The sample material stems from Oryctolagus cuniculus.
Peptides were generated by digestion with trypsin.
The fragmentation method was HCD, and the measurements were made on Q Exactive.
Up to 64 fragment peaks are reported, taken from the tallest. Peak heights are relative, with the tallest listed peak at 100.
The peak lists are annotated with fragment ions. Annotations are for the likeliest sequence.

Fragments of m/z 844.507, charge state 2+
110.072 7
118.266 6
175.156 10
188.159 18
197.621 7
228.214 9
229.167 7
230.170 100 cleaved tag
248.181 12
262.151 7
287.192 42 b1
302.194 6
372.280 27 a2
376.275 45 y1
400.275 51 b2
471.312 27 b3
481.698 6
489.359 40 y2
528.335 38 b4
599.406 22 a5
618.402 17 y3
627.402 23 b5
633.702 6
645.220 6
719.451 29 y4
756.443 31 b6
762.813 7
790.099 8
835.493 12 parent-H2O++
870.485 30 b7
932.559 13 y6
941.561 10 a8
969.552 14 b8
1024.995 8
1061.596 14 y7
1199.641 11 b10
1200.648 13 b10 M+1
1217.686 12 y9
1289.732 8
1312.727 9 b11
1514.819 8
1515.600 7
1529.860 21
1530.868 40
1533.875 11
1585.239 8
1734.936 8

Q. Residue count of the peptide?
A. 12 residues in total.

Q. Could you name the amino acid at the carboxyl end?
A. K, lysine.

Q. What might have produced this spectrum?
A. [+229.1629]-GLAGVENVTELK[+229.1629], 99%

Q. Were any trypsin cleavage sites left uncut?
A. No.

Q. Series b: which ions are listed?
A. b1, b2, b3, b4, b5, b6, b7, b8, b10 and b11.